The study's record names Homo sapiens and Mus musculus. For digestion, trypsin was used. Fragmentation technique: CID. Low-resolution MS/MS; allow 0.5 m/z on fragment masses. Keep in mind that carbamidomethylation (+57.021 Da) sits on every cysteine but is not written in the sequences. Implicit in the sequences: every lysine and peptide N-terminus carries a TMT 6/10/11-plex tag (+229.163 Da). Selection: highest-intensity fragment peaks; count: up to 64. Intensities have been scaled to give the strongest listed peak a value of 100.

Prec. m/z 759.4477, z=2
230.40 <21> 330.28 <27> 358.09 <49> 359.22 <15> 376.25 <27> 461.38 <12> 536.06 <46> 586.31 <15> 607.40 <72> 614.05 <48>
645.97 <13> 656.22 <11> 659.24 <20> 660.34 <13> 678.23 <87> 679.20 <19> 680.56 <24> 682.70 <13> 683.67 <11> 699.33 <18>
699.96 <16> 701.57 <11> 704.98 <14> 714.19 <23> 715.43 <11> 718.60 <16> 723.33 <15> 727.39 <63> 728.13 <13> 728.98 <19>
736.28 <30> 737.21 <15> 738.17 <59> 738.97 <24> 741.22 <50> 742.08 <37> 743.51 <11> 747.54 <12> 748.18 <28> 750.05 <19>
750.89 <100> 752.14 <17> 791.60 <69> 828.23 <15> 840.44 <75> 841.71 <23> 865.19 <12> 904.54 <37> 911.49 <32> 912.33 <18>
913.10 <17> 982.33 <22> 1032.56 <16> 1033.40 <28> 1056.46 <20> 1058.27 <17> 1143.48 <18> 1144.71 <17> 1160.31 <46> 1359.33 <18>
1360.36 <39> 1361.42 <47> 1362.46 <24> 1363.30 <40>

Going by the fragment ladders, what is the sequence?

The uncharged mass of the precursor at m/z 759.4477 (2+) is 1516.881 Da.

y ions read from the C-terminal end; the starting point is water plus a proton (19.018):
y1 376.25: +357.23 = K(+229.16)
y2 536.06: +159.81 = C(+57.02)
y3 607.40: +71.34 = A
y4 678.23: +70.83 = A
y5 791.60: +113.37 = L/I
y6 904.54: +112.94 = L/I
y7 1032.56: +128.02 = Q
y8 1160.31: +127.75 = Q
Subtracting the last y ion from MH+: 357.58 = Q with the terminal +229.16

b series, N-terminal residue first, counted from a proton (1.007):
b1 358.09: +357.08 = Q with the terminal +229.16
b3 614.05: +255.96 = possibly Q + Q
b4 727.39: +113.34 = L/I
b5 840.44: +113.05 = L/I
b6 911.49: +71.05 = A
b7 982.33: +70.84 = A
From the last b ion to the whole peptide (MH+, less water): 517.55 = a gap consistent with C(+57.02) + K(+229.16)

The sequence assigned to this spectrum is QQQLLAACK, and its computed mass is 1516.880 Da. Caveat: nothing in these steps tells L from I.

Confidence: very strong, 99%
Peak assignments: [(376.25, "y1 +K"), (536.06, "y2 +C"), (607.40, "y3 +A"), (678.23, "y4 +A"), (791.60, "y5 +L"), (904.54, "y6 +L"), (1032.56, "y7 +Q"), (1160.31, "y8 +Q"), (358.09, "b1 +Q"), (614.05, "b3 +QQ"), (727.39, "b4 +L"), (840.44, "b5 +L"), (911.49, "b6 +A"), (982.33, "b7 +A"), (1143.48, "y8-NH3"), (330.28, "a1"), (586.31, "a3"), (359.22, "b1 isotope"), (679.20, "y4 isotope"), (912.33, "b6 isotope")]